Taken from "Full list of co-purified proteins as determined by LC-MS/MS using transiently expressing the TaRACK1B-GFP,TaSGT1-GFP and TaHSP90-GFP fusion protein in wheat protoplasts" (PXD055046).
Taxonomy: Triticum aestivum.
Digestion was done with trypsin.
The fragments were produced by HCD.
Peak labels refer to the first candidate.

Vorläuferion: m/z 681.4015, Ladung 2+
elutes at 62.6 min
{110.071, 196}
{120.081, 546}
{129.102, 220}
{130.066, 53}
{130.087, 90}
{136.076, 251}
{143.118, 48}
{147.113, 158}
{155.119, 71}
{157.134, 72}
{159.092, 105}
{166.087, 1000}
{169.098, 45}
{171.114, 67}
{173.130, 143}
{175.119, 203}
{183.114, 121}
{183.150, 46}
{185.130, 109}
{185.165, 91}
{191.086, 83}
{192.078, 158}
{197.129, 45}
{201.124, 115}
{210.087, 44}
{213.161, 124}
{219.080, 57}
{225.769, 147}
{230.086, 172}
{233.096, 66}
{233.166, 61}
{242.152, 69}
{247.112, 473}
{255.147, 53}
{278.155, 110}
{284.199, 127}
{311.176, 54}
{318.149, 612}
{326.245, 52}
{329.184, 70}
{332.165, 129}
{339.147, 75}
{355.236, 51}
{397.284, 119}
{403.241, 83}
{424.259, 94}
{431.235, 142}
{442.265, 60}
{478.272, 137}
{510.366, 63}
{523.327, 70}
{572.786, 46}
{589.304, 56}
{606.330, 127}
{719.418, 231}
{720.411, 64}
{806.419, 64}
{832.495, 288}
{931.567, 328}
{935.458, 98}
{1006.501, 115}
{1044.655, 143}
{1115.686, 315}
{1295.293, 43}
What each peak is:
m/z 147.11: y(1) +K
m/z 278.16: y(2) +M
m/z 478.27: y(4) +SI
m/z 606.33: y(5) +Q
m/z 719.42: y(6) +I
m/z 832.50: y(7) +I
m/z 931.57: y(8) +V
m/z 1044.66: y(9) +L
m/z 1115.69: y(10) +A
m/z 247.11: b(2) +VM[Oxidation]
m/z 318.15: b(3) +A
m/z 431.24: b(4) +L
m/z 129.10: y(1)-H2O
m/z 130.09: y(1)-NH3
m/z 589.30: y(5)-NH3
m/z 183.11: b(2)-CH4SO
m/z 403.24: a(4)
m/z 284.20: internal ALV
m/z 326.25: internal LVI
m/z 329.18: internal IQS
m/z 332.17: internal M[Oxidation]AL
m/z 355.24: internal IIQ
m/z 397.28: internal ALVI
m/z 442.27: internal IIQS
Interpretation: VM[Oxidation]ALVIIQSIMK
Estimated confidence: 99%
Modified residues: oxidation on M2 | Molecular formula: C61H112N14O16S2 | Monoisotopic mass: 1360.7822 Da